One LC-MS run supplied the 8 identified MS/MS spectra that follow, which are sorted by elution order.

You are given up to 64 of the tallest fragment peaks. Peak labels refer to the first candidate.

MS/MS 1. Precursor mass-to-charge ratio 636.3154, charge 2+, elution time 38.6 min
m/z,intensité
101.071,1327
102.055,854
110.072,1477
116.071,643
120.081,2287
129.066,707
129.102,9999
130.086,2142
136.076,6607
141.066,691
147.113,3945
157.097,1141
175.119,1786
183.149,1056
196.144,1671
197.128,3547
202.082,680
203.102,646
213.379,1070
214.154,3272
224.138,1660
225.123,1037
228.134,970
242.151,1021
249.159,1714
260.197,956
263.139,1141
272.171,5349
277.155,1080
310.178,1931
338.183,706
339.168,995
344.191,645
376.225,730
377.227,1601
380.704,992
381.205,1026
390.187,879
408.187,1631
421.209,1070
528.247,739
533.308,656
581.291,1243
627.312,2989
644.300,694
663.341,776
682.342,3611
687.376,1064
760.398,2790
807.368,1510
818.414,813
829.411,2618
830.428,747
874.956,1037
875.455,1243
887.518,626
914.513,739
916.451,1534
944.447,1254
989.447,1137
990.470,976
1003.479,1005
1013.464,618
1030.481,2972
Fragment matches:
- 101.07: a1
- 120.08: Imm-F
- 129.10: y1-H2O
- 130.09: y1-NH3
- 136.08: Imm-Y
- 147.11: y1
- 202.08: internal NS
- 214.15: a2
- 224.14: b2-H2O
- 225.12: b2-NH3
- 228.13: internal LN
- 242.15: b2
- 310.18: y2
- 338.18: b3-H2O
- 339.17: b3-NH3
- 421.21: y3-NH3
- 581.29: y4
- 627.31: precursor-H2O^2+
- 682.34: y5
- 829.41: y6
- 916.45: y7
- 944.45: b8-H2O
- 1013.46: y8-NH3
- 1030.48: y8
Top hit: QLNSFTE[Methyl]QYK (confidence 90%)
Modifications: methylation on E7
Molecular formula: C57H86N14O19
Matched intensity: 53%
Neutral mass: 1270.616 Da
Order taken from the database: Q1-L2, E7-Q8

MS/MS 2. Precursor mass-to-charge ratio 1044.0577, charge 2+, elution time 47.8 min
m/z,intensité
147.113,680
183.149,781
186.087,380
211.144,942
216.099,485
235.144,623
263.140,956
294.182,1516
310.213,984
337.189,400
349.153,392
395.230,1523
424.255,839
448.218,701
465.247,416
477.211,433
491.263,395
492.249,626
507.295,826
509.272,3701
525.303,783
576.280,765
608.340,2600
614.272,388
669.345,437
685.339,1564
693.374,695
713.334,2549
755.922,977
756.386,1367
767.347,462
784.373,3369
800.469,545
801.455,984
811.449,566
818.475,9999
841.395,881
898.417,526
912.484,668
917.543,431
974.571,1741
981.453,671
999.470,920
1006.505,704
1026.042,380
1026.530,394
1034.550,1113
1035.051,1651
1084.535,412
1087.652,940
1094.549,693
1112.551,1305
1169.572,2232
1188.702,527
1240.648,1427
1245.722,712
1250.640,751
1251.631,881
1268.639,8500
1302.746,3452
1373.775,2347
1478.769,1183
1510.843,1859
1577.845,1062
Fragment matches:
- 147.11: y1
- 183.15: internal PI-CO
- 186.09: internal GQ
- 211.14: internal PI
- 216.10: internal NT
- 235.14: a2
- 263.14: b2
- 294.18: y2
- 310.21: internal VPI
- 349.15: internal YGQ
- 395.23: y3
- 424.26: internal PIVN
- 448.22: b4
- 477.21: internal YGQQ
- 491.26: y4-H2O
- 492.25: y4-NH3
- 509.27: y4
- 525.30: internal PIVNT
- 576.28: b5
- 608.34: y5
- 685.34: a6
- 713.33: b6
- 755.92: y15^2+
- 767.35: b7-NH3
- 784.37: b7
- 800.47: y7-H2O
- 801.46: y7-NH3
- 818.48: y7
- 841.40: b8
- 898.42: b9
- 912.48: y18^2+
- 917.54: y8
- 974.57: y9
- 981.45: b10-H2O
- 999.47: b10
- 1034.55: precursor-H2O^2+
- 1035.05: precursor-NH3^2+
- 1087.65: y10
- 1094.55: b11-H2O
- 1112.55: b11
- 1169.57: b12
- 1188.70: y11
- 1240.65: a13
- 1245.72: y12
- 1250.64: b13-H2O
- 1268.64: b13
- 1302.75: y13
- 1373.78: y14
- 1478.77: b15
- 1510.84: y15
- 1577.85: b16
Top hit: VYGQQHAGGTLGVPIVNTFK with an M+1 precursor (confidence 99%)
Modifications: none
Molecular formula: C95H148N26O27
Matched intensity: 91%
Neutral mass: 2086.101 Da (M+1 peak)
Order taken from the database: V1-Y2, G3-Q4, P14-I15

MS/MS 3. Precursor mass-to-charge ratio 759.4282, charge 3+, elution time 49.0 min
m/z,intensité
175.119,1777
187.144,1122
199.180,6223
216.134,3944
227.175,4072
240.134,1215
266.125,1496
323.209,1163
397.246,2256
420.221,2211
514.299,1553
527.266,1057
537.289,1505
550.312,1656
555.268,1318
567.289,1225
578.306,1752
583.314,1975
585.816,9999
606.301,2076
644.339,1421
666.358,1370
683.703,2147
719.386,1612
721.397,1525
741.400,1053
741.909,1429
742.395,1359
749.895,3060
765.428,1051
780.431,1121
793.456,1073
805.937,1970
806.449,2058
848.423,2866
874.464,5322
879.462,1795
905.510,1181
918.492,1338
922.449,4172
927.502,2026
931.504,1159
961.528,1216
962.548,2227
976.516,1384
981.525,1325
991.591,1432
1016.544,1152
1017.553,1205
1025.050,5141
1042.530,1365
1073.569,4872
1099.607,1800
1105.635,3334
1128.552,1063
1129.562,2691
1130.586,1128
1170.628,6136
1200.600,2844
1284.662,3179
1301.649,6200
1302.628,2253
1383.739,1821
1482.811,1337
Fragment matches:
- 175.12: y1
- 199.18: a2
- 227.18: b2
- 266.13: internal HQ
- 323.21: internal PPK
- 397.25: b4-H2O
- 420.22: y4
- 537.29: y9^2+
- 585.82: y10^2+
- 606.30: y5
- 683.70: y18^3+
- 719.39: y6
- 721.40: y19^3+
- 741.91: y13^2+
- 793.46: b7
- 805.94: y14^2+
- 848.42: y7
- 874.46: y15^2+
- 976.52: y8
- 981.53: y17^2+
- 991.59: b9
- 1016.54: y18-NH3^2+
- 1025.05: y18^2+
- 1073.57: y9
- 1105.64: b10
- 1170.63: y10
- 1284.66: y11
- 1383.74: y12
- 1482.81: y13
Top hit: LLSTIHQVVNPPKELWGTSR with an M+1 precursor (confidence 99%)
Modifications: none
Molecular formula: C103H167N29O29
Matched intensity: 56%
Neutral mass: 2275.263 Da (M+1 peak)
Order taken from the database: T4-I5, G17-S19

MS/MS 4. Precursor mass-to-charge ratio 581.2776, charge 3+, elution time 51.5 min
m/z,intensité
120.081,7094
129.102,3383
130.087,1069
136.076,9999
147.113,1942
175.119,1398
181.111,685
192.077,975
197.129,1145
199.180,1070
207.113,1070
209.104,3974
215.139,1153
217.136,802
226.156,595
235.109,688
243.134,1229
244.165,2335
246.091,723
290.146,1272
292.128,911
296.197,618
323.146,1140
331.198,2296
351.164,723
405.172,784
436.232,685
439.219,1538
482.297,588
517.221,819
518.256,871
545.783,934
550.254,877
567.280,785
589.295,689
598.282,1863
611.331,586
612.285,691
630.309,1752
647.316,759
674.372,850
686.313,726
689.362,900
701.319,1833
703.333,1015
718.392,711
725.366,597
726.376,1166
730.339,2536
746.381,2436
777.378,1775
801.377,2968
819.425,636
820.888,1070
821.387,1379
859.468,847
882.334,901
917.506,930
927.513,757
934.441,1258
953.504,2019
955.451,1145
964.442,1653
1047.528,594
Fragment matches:
- 120.08: Imm-F
- 129.10: y1-H2O
- 130.09: y1-NH3
- 136.08: Imm-Y
- 147.11: y1
- 439.22: y3
- 517.22: b5
- 550.25: y4-NH3
- 567.28: y4
- 630.31: b6
- 730.34: y5
- 777.38: b7
- 801.38: y6
- 964.44: y7
Top hit: SKADDLFYAYQYEK with an M+1 precursor (confidence 99%)
Modifications: none
Molecular formula: C81H113N17O26
Matched intensity: 41%
Neutral mass: 1740.811 Da (M+1 peak)
Order taken from the database: S1-D5, Y12-E13

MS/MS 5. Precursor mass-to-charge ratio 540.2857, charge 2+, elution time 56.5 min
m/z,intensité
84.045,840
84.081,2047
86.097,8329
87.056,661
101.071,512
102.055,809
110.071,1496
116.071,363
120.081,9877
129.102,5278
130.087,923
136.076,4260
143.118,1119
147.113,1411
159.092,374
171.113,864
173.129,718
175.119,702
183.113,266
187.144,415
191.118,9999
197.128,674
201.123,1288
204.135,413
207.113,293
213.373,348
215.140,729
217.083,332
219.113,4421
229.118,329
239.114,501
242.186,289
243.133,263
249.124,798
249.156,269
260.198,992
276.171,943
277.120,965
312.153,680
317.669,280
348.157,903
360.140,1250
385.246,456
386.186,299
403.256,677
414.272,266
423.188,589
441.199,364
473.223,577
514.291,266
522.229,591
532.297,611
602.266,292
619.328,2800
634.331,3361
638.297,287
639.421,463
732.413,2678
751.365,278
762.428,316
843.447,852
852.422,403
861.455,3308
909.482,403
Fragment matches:
- 84.05: Imm-E-H2O
- 84.08: Imm-K-NH3
- 86.10: Imm-L/I
- 102.06: Imm-E
- 120.08: Imm-F
- 129.10: y1-H2O
- 130.09: y1-NH3
- 147.11: y1
- 173.13: internal LS-CO
- 183.11: internal LS-H2O
- 191.12: a2
- 201.12: internal LS
- 215.14: internal EL-CO
- 217.08: internal SE
- 219.11: b2
- 242.19: y2-H2O
- 243.13: internal EL
- 249.12: internal FE-CO
- 260.20: y2
- 277.12: internal FE
- 348.16: b3
- 360.14: internal SEE[Methyl]
- 385.25: y3-H2O
- 403.26: y3
- 473.22: internal LSEE[Methyl]
- 514.29: y4-H2O
- 532.30: y4
- 619.33: y5
- 732.41: y6
- 843.45: y7-H2O
- 861.46: y7
Top hit: AFELSEE[Methyl]LK (confidence 90%)
Modifications: methylation on E7
Molecular formula: C49H78N10O17
Matched intensity: 74%
Neutral mass: 1078.557 Da
Order taken from the database: A1-F2

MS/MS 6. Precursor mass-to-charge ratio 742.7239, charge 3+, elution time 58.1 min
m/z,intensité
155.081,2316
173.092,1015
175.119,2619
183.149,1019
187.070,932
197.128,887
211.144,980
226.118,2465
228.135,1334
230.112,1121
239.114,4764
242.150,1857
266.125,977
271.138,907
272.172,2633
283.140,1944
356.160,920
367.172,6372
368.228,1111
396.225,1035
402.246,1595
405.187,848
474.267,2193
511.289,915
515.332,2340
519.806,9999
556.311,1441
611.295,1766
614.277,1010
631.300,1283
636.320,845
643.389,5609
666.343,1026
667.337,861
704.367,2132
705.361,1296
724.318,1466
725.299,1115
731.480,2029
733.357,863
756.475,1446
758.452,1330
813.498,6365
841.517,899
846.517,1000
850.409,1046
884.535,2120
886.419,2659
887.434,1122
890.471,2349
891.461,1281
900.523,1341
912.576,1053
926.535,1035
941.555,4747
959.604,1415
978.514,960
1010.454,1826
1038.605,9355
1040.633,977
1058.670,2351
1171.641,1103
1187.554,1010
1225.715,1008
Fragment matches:
- 155.08: b2-H2O
- 173.09: b2
- 175.12: y1
- 187.07: internal GE
- 226.12: internal PGA
- 228.14: internal NI
- 230.11: b3
- 242.15: internal IQ
- 271.14: internal GVN
- 283.14: internal PGAG
- 396.23: internal PGAGI
- 402.25: y3
- 511.29: y10-NH3^2+
- 515.33: y4
- 519.81: y10^2+
- 556.31: b6
- 643.39: y5
- 667.34: b7-NH3
- 756.48: y6
- 813.50: y7
- 884.54: y8
- 941.56: y9
- 1038.61: y10
- 1187.55: b12
Top hit: TAGVNIQETSGEPGAGIQINIR with an M+1 precursor (confidence 99%)
Modifications: none
Molecular formula: C93H157N29O34
Matched intensity: 51%
Neutral mass: 2225.150 Da (M+1 peak)
Order taken from the database: T1-A2, V4-I6, Q7-E12, N20-I21

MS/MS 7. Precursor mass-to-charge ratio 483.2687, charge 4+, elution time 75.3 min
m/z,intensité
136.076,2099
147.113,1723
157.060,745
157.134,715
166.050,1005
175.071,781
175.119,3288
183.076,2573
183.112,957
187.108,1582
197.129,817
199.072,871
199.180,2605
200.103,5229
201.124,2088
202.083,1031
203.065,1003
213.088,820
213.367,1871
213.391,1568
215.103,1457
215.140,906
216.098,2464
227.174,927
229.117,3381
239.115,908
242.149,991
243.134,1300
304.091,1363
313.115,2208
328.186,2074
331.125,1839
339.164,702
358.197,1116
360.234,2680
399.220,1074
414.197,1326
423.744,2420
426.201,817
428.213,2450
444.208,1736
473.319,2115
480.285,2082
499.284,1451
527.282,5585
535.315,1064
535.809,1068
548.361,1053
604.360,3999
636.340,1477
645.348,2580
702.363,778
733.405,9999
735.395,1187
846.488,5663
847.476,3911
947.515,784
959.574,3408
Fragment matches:
- 175.07: internal DS-CO
- 175.12: y1
- 183.08: b2-NH3
- 187.11: internal DV-CO
- 199.18: internal LI-CO
- 200.10: b2
- 201.12: internal ID-CO
- 203.07: internal DS
- 215.10: internal DV
- 215.14: internal IE-CO
- 216.10: internal SQ
- 227.17: internal LI
- 229.12: internal ID
- 242.15: internal QI
- 243.13: internal IE
- 313.12: internal DSQ-H2O
- 328.19: internal IDV
- 331.13: internal DSQ
- 358.20: y6-H2O^2+
- 360.23: y3
- 423.74: y7^2+
- 428.21: b4
- 444.21: internal IDSQ
- 473.32: y4
- 480.29: y8^2+
- 499.28: a5
- 527.28: b5
- 535.32: y9-H2O^2+
- 535.81: y9-NH3^2+
- 604.36: y5
- 636.34: y11-H2O^2+
- 645.35: y11^2+
- 733.41: y6
- 846.49: y7
- 959.57: y8
Top hit: AQIDVIDSQLIEMLGKR with an M+1 precursor (confidence 99%)
Modifications: none
Molecular formula: C83H145N23O27S
Matched intensity: 76%
Neutral mass: 1929.046 Da (M+1 peak)
Order taken from the database: A1-Q2, I3-D4, D7-Q9, G15-K16

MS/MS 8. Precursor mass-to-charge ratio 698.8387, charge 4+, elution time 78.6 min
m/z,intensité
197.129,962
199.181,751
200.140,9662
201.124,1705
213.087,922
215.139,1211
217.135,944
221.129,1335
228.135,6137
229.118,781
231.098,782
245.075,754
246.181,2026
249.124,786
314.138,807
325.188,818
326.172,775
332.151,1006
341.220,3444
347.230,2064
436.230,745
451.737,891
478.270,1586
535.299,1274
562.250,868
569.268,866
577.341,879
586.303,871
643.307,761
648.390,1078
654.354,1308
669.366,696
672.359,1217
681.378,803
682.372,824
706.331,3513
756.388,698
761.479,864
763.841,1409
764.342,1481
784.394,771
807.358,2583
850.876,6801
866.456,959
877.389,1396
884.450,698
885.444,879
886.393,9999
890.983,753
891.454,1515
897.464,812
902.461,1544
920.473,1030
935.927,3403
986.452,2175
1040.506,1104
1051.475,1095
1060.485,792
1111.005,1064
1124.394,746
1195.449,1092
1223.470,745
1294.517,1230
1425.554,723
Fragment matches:
- 197.13: internal IT-H2O
- 200.14: a2
- 201.12: internal TV
- 213.09: internal TE-H2O
- 215.14: internal IT
- 221.13: internal TF-CO
- 228.14: b2
- 229.12: internal EV
- 231.10: internal TE
- 245.08: internal DE
- 246.18: y2
- 249.12: internal TF
- 341.22: b3
- 347.23: y3
- 478.27: y4
- 577.34: y5
- 654.35: b6-H2O
- 672.36: b6
- 706.33: y12^2+
- 763.84: y13^2+
- 764.34: y13^2+ isotope
- 807.36: y14^2+
- 850.88: y15^2+
- 877.39: y16-H2O^2+
- 886.39: y16^2+
- 902.46: b8-H2O
- 920.47: b8
- 935.93: y17^2+
- 986.45: y18^2+
Top hit: NLITETFTVASSDFGRDDDEVMTVK with an M+2 precursor (confidence 99%)
Modifications: none
Molecular formula: C119H188N30O45S
Matched intensity: 70%
Neutral mass: 2791.326 Da (M+2 peak)
Order taken from the database: N1-L2, T4-T6, F14-E20, V24-K25

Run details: This one is from Maribacter sp. MAR_2009_72. Cells pelleted, bead-beating lysis, short SDS-PAGE run, in-gel trypsin digestion, C18 desalting; EASY-nLC 1200 with self-packed C18 column, 85 min gradient, Q Exactive HF data-dependent top 15 acquisition, label-free quantification. Sample conditions: strain: MAR_2009_72 (DSM 29384); material: cells; medium: HaHa_100V with 0.3 g/L casamino acids; treatment: galactose; dose: 2 g/L; time: harvest at OD600 0.25. The protease here was trypsin. Spectra from Q Exactive HF, fragmentation method HCD.